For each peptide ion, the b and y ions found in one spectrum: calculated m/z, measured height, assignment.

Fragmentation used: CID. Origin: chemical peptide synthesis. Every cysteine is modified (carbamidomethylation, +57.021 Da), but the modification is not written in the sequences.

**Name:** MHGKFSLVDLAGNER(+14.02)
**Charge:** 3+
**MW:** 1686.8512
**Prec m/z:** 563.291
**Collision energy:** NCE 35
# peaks
189.135  400 y1
269.107  1700 b2
280.643  100 y5^2+
301.149  200 b5^2+
318.177  200 y2
326.128  100 b3
337.185  300 y6^2+
344.665  100 b6^2+
394.698  300 y7^2+
401.207  300 b7^2+
432.220  1000 y3
444.233  400 y8^2+
450.742  3301 b8^2+
454.223  300 b4
489.242  10000 y4
500.775  300 y9^2+
508.255  3999 b9^2+
544.291  1500 y10^2+
560.279  300 y5
600.316  6899 b11^2+
601.292  900 b5
617.825  100 y11^2+
628.826  600 b12^2+
673.363  2300 y6
681.872  100 y12^2+
685.848  400 b13^2+
688.324  300 b6
710.383  3701 y13^2+
750.369  400 b14^2+
778.913  1600 y14^2+
788.390  3999 y7
801.408  600 b7
887.458  400 y8
900.476  1000 b8
1015.503  400 b9

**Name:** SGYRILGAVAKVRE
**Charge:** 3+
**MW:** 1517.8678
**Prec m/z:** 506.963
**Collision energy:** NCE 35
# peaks
266.166  811 y4^2+
301.685  2162 y5^2+
304.162  540 y2
351.219  1621 y6^2+
386.737  1081 y7^2+
403.230  4866 y3
409.730  1351 b8^2+
415.248  1351 y8^2+
459.264  1621 b9^2+
464.225  7568 b4
471.790  270 y9^2+
494.782  1351 b10^2+
528.332  270 y10^2+
531.325  5137 y4
577.309  540 b5
602.362  10000 y5
608.364  540 b12^2+
686.415  1081 b13^2+
687.914  1621 y12^2+
690.393  811 b6
701.430  1892 y6
716.425  811 y13^2+
747.415  1351 b7
818.452  6216 b8
829.489  811 y8
917.520  2162 b9
988.557  1351 b10

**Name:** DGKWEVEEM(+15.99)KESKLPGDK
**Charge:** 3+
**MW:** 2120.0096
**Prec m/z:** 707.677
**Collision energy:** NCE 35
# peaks
301.151  270 b3
319.161  135 y3
416.214  2568 y4
487.230  1081 b4
501.285  405 y9^2+
529.298  676 y5
574.803  1216 y10^2+
616.273  946 b5
639.324  811 y11^2+
657.393  811 y6
689.303  946 b11^2+
715.341  405 b6
744.425  1487 y7
753.379  2028 y13^2+
796.867  676 b13^2+
817.901  2974 y14^2+
844.384  1621 b7
853.409  1892 b14^2+
873.468  1081 y8
901.935  1351 b15^2+
910.940  10000 y15^2+
930.446  540 b16^2+
973.426  540 b8
974.988  270 y16^2+
987.959  2297 b17^2+
1001.563  405 y9
1120.462  135 b9
1406.683  270 y12

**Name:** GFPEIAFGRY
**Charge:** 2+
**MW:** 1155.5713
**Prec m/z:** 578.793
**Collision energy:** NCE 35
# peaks
182.081  200 y1
395.204  700 y3
431.193  200 b4
476.748  10000 y8^2+
488.256  1400 b9^2+
542.272  900 y4
544.277  700 b5
550.282  400 y9^2+
613.309  900 y5
615.314  700 b6
726.393  300 y6
762.382  500 b7
952.489  500 y8
975.505  600 b9

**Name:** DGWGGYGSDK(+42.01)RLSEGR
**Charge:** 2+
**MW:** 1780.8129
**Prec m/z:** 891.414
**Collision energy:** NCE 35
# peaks
448.215  100 y4
561.299  200 y5
683.839  100 y12^2+
712.350  200 y13^2+
780.295  200 b8
805.390  200 y14^2+
833.900  10000 y15^2+
1550.687  400 b14

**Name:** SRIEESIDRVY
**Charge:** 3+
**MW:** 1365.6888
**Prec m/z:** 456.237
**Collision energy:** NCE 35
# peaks
182.081  1700 y1
243.637  100 b4^2+
244.140  100 b2
276.642  300 y4^2+
281.150  200 y2
308.158  300 b5^2+
333.184  1600 y5^2+
351.674  900 b6^2+
357.224  700 b3
376.701  1000 y6^2+
408.217  4399 b7^2+
437.251  600 y3
441.222  400 y7^2+
465.730  200 b8^2+
486.267  400 b4
543.781  600 b9^2+
552.278  8198 y4
593.315  10000 b10^2+
615.310  800 b5
665.362  700 y5
702.342  1600 b6
752.394  200 y6

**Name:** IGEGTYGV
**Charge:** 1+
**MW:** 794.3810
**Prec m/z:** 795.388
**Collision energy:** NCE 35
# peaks
300.155  540 b3
338.171  1621 y3
357.177  811 b4
439.219  1081 y4
458.225  2162 b5
496.240  1621 y5
621.288  10000 b6
625.283  2974 y6
678.309  3784 b7
682.304  1892 y7

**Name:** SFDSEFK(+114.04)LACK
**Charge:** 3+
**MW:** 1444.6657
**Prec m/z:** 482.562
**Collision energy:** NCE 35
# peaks
235.108  1300 b2
307.143  400 y2
350.135  300 b3
367.205  900 y5^2+
378.181  1300 y3
440.739  1000 y6^2+
491.265  1500 y4
505.260  100 y7^2+
534.753  300 b8^2+
548.776  900 y8^2+
566.209  200 b5
606.290  10000 y9^2+
650.287  100 b10^2+
679.824  700 y10^2+
713.278  200 b6
733.403  200 y5
880.471  100 y6

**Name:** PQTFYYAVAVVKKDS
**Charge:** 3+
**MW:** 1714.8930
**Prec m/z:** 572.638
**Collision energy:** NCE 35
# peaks
221.077  200 y2
226.119  1100 b2
288.671  100 y5^2+
327.166  400 b3
338.205  400 y6^2+
349.172  600 y3
373.724  1100 y7^2+
423.258  600 y8^2+
458.777  400 y9^2+
474.235  300 b4
477.267  1400 y4
540.308  800 y10^2+
576.335  400 y5
621.840  1000 y11^2+
637.298  700 b5
675.404  2100 y6
684.372  200 b12^2+
695.374  1100 y12^2+
745.898  6099 y13^2+
746.441  10000 y7
748.419  1600 b13^2+
800.361  1200 b6
805.932  1200 b14^2+
809.927  2200 y14^2+
845.509  700 y8
871.398  1899 b7
916.546  400 y9
970.467  500 b8
1041.504  300 b9
1079.609  100 y10

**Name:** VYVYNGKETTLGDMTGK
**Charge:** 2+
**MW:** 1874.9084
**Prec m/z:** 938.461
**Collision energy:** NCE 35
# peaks
305.182  448 y3
362.207  895 b3
436.222  2686 y4
462.229  597 y9^2+
477.240  1045 b8^2+
525.271  298 b4
526.750  448 y10^2+
527.764  448 b9^2+
551.249  895 y5
578.288  298 b10^2+
590.798  1045 y11^2+
608.271  4180 y6
619.308  448 y12^2+
634.830  298 b11^2+
639.314  597 b5
663.340  746 b12^2+
676.330  1642 y13^2+
696.335  1045 b6
720.854  746 b13^2+
721.355  2090 y7
757.861  6567 y14^2+
786.374  448 b14^2+
807.396  10000 y15^2+
822.403  2239 y8
824.430  1940 b7
836.898  746 b15^2+
865.409  1791 b16^2+
888.927  895 y16^2+
923.450  4478 y9
953.473  1493 b8
1052.493  3730 y10
1054.520  1493 b9
1155.568  1493 b10
1180.588  1194 y11
1237.609  3879 y12
1268.652  895 b11
1325.674  448 b12
1351.652  4031 y13
1440.701  2686 b13
1514.716  1940 y14
1571.741  298 b14
1613.784  597 y15
1672.789  298 b15
1729.810  298 b16